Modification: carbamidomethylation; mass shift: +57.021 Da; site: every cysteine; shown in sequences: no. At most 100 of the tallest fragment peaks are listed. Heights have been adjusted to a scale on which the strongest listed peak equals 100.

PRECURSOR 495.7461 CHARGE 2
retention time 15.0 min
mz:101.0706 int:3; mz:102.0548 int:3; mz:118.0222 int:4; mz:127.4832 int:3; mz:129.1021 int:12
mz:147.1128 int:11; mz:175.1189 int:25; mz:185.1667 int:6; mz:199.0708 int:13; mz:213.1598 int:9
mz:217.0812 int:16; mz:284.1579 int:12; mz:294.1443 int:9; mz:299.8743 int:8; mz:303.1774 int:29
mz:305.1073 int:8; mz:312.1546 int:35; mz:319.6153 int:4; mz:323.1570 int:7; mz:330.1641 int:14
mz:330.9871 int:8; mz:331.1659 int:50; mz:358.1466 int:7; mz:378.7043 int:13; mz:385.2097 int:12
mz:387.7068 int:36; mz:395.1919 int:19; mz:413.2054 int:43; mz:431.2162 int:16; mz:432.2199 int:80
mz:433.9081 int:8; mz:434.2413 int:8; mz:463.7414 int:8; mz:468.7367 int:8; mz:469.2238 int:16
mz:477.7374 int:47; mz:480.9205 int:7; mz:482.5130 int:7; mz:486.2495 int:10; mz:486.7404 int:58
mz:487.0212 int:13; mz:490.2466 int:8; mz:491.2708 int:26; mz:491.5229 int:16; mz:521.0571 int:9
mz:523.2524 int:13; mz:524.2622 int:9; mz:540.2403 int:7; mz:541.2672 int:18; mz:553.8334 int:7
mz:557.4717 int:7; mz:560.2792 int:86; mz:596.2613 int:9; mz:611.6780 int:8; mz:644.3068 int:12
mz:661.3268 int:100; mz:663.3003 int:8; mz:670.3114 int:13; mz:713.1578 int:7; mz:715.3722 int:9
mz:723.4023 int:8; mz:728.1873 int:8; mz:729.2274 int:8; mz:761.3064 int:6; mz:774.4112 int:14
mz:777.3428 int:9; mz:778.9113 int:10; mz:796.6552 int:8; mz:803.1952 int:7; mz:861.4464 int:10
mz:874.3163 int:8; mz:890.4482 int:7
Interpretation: ESLTQEQR (0.99)
Calculated mass: 989.4778 Da; Explained intensity: 58%; Bonds covered: 7 of 7
Ions assigned: y1 = 175.1189 | y2 = 303.1774 | y3 = 432.2199 | y4 = 560.2792 | y5 = 661.3268 | y5^2+ = 331.1659 | y6 = 774.4112 | y6^2+ = 387.7068 | y7 = 861.4464 | b2 = 217.0812 | b3 = 330.1641 | b4 = 431.2162 | y5-NH3 = 644.3068 | y6-H2O^2+ = 378.7043 | b2-H2O = 199.0708 | b3-H2O = 312.1546 | b4-H2O = 413.2054 | b5-H2O = 541.2672 | b6-H2O = 670.3114 | a1 = 102.0548 | p-H2O^2+ = 486.7404 | imm Q = 101.0706

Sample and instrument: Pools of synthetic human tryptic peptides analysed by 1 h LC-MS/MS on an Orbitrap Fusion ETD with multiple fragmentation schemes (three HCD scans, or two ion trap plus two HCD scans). Sample conditions: run type: standard. Fragmentation type: HCD. The peptides are synthetic standards.